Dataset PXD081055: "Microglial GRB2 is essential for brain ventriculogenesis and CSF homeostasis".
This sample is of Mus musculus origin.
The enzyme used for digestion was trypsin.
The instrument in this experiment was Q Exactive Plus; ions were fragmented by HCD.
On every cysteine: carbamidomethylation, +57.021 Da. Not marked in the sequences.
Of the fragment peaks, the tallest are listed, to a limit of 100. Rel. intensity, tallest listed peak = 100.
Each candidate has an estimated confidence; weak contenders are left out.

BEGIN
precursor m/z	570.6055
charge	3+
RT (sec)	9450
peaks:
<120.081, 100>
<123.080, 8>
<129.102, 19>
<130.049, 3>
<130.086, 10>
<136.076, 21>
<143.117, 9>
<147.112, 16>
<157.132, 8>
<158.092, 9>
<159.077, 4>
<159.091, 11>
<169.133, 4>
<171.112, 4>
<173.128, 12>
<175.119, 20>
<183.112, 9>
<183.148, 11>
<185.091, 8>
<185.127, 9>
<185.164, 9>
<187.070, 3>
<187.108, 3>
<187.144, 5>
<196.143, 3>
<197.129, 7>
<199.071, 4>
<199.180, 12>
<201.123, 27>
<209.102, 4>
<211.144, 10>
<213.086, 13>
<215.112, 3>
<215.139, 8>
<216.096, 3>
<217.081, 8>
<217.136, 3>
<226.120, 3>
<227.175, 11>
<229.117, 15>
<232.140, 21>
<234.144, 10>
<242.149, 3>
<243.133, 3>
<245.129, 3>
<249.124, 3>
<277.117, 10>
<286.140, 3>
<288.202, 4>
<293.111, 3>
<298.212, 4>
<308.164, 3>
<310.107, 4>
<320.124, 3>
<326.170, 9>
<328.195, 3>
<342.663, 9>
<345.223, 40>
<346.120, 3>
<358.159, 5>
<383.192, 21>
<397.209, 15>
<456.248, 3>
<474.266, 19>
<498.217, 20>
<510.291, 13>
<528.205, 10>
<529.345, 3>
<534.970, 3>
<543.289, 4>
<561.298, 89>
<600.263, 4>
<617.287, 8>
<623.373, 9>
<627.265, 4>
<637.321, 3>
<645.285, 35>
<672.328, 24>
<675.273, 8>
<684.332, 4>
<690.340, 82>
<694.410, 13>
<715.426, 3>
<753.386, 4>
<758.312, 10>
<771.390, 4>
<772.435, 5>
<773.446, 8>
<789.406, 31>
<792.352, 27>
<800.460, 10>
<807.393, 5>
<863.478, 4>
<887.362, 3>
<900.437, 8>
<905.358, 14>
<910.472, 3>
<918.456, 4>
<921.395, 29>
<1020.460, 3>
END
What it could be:
#1 DPLGDFFEVESELGR - 0.99
Mods: none
Monoisotopic mass: 1708.7944 Da
Precursor error: +0.1 ppm
Bonds covered: 13 of 14
Taxon: Mus musculus
Order not fixed by the main ion series: D1-P2
Fragment ions: y1 = 175.119, y2 = 232.140, y3 = 345.223, y4 = 474.266, y5 = 561.298, y6 = 690.340, y7 = 789.406, y8 = 918.456, b2 = 213.086, b3 = 326.170, b4 = 383.192, b5 = 498.217, b6 = 645.285, b7 = 792.352, b8 = 921.395, b9 = 1020.460, y1-NH3 = 158.092, y2-NH3 = 215.112, y3-NH3 = 328.195, y5-H2O = 543.289, y6-H2O = 672.328, y7-H2O = 771.390, y8-H2O = 900.437, b3-H2O = 308.164, a2 = 185.091, a6 = 617.287, int. LG-CO = 143.117, int. LG = 171.112, int. PL-CO = 183.148, int. ES-H2O = 199.071, int. EV-CO = 201.123, int. PL = 211.144, int. EL-CO = 215.139, int. ES = 217.081, int. EV = 229.117, int. EL = 243.133, int. FE-CO = 249.124, int. FE = 277.117, int. LGD = 286.140, int. GDF = 320.124, int. EVE = 358.159, imm(F) = 120.081